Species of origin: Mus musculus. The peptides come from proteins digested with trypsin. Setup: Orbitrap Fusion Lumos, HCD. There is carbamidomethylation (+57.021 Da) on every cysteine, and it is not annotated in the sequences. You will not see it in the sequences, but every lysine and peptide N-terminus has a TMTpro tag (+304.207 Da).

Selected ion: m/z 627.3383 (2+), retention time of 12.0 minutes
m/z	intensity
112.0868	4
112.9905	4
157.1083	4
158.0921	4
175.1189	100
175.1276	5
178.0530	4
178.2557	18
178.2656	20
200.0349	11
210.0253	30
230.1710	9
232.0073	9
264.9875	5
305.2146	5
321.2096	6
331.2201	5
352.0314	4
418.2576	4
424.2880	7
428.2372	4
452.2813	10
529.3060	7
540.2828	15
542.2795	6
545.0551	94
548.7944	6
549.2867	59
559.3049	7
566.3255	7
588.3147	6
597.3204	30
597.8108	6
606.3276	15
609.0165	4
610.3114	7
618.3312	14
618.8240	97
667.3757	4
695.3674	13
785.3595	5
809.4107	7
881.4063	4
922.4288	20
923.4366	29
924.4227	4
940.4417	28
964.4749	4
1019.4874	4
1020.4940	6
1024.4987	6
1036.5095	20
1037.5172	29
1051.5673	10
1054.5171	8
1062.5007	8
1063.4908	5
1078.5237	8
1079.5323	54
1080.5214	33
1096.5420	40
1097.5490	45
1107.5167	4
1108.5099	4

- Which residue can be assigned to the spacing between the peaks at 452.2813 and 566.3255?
  Taking the difference yields 114.0442, in agreement with asparagine (N), residue mass 114.0429.

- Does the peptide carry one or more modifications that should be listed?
  No, nothing to report.

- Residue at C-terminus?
  Arginine (R)

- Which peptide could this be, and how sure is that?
  FNENNRR, probability 99%

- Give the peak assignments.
  175.1189 (y1), 618.8240 (parent-NH3++), 540.2828 (b6++), 618.3312 (parent-H2O++), 695.3674 (b3), 452.2813 (b1), 566.3255 (b2), 809.4107 (b4), 559.3049 (y4), 424.2880 (a1), 542.2795 (y4-NH3), 305.2146 (cleaved tag), 331.2201 (y2), 785.3595 (y6-NH3), 158.0921 (y1-NH3), 112.0868 (R-NH3 immonium), 157.1083 (y1-H2O), 667.3757 (a3), 428.2372 (y3-NH3)

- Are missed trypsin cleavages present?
  Yes, 1; the enzyme did not cut after R6.